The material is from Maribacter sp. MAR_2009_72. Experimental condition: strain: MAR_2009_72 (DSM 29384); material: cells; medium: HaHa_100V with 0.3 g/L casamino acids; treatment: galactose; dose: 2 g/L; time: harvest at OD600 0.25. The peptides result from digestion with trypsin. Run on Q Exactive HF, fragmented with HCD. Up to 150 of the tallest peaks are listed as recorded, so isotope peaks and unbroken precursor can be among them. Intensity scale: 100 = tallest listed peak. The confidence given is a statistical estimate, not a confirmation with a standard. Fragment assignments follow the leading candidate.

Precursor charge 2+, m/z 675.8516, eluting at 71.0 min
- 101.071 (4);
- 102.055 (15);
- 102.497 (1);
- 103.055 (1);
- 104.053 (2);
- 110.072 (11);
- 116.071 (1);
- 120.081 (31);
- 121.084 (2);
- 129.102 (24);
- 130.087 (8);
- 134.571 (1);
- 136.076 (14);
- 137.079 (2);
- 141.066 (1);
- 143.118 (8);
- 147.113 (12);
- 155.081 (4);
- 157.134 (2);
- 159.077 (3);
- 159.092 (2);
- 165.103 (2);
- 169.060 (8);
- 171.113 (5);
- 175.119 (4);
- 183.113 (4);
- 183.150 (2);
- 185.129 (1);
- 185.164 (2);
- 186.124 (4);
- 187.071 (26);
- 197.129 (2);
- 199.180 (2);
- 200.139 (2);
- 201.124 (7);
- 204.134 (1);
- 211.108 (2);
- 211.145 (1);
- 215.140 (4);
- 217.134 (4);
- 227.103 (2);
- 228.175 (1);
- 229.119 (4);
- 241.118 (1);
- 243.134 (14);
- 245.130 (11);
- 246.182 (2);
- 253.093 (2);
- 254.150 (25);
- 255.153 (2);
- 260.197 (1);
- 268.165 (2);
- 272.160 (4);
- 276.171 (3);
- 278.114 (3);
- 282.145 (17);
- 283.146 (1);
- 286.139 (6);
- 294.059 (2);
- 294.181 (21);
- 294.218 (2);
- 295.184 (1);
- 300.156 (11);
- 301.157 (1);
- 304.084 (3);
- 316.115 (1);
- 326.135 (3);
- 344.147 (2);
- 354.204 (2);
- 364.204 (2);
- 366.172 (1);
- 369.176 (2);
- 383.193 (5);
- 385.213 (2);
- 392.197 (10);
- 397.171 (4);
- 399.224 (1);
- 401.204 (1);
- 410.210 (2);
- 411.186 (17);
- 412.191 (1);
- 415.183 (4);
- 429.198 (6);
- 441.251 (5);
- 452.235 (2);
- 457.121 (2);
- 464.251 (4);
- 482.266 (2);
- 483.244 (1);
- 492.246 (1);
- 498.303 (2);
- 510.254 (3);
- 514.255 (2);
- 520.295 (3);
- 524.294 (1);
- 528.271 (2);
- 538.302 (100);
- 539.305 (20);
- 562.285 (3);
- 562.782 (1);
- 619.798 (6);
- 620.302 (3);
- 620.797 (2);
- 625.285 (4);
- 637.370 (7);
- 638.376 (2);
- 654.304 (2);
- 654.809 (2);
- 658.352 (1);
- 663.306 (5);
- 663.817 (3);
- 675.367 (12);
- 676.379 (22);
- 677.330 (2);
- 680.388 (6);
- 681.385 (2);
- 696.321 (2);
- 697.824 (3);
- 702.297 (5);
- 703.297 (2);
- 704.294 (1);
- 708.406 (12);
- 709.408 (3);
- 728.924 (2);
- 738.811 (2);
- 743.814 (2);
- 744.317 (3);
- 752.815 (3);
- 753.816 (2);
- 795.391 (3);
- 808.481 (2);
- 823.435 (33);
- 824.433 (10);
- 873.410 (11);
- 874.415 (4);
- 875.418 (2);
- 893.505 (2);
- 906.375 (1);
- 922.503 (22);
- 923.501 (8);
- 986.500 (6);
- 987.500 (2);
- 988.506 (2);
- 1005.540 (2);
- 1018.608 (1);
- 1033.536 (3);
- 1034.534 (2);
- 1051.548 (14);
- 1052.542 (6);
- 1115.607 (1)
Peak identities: 147.113 y1; 294.181 y2; 441.251 y3; 538.302 y4; 637.370 y5; 708.406 y6; 823.435 y7; 922.503 y8; 1051.548 y9; 187.071 b2; 300.156 b3; 429.198 b4; 528.271 b5; 129.102 y1-H2O; 130.087 y1-NH3; 276.171 y2-H2O; 520.295 y4-H2O; 1033.536 y9-H2O; 169.060 b2-H2O; 282.145 b3-H2O; 411.186 b4-H2O; 510.254 b5-H2O; 625.285 b6-H2O; 696.321 b7-H2O; 795.391 b8-H2O; 102.055 a1; 159.077 a2; 272.160 a3; 401.204 a4; 143.118 int GI-CO; 171.113 int GI; 197.129 int VP; 201.124 int EV-CO; 211.108 int EV-H2O; 215.140 int IE-CO; 217.134 int PF-CO; 229.119 int EV; 243.134 int IE; 245.130 int PF; 268.165 int AVP; 286.139 int VDA; 326.135 int EVD-H2O; 344.147 int EVD; 383.193 int DAVP; 392.197 int PFF; 399.224 int GIEV; 415.183 int EVDA; 120.081 F immonium; 121.084 F immonium isotope; 283.146 b3-H2O isotope; 295.184 y2 isotope; 301.157 b3 isotope; 412.191 b4-H2O isotope; 539.305 y4 isotope; 638.376 y5 isotope; 709.408 y6 isotope; 824.433 y7 isotope; 923.501 y8 isotope; 1034.534 y9-H2O isotope; 1052.542 y9 isotope
Shortlist:
1) EGIEVDAVPFFK (confidence 0.99)
Precursor mass error: +1.4 ppm
Cleavages seen: 10 of 11
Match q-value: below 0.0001
Measured neutral mass: 1349.689 Da
Residues the ladder does not order: E1-G2